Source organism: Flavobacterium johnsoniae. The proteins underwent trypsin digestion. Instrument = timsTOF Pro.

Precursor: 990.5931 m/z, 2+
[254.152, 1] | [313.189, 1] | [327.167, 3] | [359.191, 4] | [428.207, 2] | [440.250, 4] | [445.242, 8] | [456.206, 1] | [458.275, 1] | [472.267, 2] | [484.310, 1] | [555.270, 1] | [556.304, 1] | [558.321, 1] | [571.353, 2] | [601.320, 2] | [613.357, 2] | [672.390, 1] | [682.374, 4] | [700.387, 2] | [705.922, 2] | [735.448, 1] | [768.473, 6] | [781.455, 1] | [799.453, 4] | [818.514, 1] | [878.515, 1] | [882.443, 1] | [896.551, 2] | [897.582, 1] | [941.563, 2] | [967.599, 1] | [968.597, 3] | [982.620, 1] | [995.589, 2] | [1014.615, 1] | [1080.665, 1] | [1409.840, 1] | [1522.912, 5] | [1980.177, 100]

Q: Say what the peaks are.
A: {"b4-H2O+": 327.167, "int(SGTI)": 359.191, "y4-NH3+": 428.207, "b5-H2O+": 440.250, "y4+": 445.242, "y9++": 484.310, "y5+": 558.321, "b6+": 571.353, "a7+": 672.390, "b7-H2O+": 682.374, "b7+": 700.387, "y7+": 768.473, "b8-H2O+": 781.455, "b8+": 799.453, "y15++": 818.514, "y8+": 896.551, "y9+": 967.599, "b10-H2O+": 995.589, "y10+": 1080.665, "y13+": 1409.840, "y14+": 1522.912, "precursor+": 1980.177}

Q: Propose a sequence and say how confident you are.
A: VSGTILEVTLAKPILPNSK (prob. 99%)

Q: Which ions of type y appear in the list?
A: y4, y5, y7, y8, y9, y10, y13, y14 and y15.

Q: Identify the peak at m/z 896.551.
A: Ion: y8+. m/z: 896.551. Corresponds to the last 8 residues (KPILPNSK), charge 1+.